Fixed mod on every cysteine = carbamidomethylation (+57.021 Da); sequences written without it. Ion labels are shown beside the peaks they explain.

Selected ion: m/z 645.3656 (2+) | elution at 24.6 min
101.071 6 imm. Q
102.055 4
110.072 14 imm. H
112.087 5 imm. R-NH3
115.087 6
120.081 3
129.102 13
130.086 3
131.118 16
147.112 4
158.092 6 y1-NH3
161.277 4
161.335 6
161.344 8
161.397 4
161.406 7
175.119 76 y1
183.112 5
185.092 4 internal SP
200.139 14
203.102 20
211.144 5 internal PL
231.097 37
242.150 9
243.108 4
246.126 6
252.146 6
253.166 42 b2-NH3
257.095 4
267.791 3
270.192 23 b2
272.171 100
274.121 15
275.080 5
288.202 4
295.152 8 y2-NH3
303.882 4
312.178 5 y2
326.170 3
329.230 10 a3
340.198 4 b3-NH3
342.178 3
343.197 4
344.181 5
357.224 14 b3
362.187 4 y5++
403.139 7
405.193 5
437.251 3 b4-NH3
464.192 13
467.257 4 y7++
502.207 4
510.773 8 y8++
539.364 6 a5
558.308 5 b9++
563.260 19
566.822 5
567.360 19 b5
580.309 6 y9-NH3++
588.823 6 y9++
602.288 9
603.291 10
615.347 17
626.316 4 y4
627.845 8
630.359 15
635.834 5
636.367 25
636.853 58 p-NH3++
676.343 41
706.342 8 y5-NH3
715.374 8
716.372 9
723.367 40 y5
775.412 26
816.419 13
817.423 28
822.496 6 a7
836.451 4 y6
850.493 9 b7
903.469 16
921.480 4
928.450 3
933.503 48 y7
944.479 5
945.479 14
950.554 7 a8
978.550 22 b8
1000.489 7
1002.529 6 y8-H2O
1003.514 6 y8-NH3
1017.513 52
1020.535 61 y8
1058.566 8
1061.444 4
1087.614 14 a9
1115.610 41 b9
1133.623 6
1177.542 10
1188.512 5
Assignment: LRSPLPWQHR (confidence 99%)
Calculated monoisotopic mass: 1288.7153 Da
Intensity explained: 46%
Bond coverage: 9 of 9
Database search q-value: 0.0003
Precursor neutral mass: 1288.717 Da
Order not shown by the fragments: none
Looks chimeric with: ICNQVLVCER, charge 2, m/z 645.82; its peaks: 274.121: b2, 464.192: y3, 563.260: y4, 676.343: y5, 775.412: y6, 903.469: y7, 1017.513: y8, 1177.542: y9

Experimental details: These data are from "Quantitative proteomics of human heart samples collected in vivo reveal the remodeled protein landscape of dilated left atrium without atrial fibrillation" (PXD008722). organism=Homo sapiens. Conditions of this sample: material: right atrium biopsy; clinical group: mitral valve regurgitation; fraction: 6. Proteolysis was carried out with trypsin. Peptides were fragmented with HCD and the spectra were recorded on Q Exactive.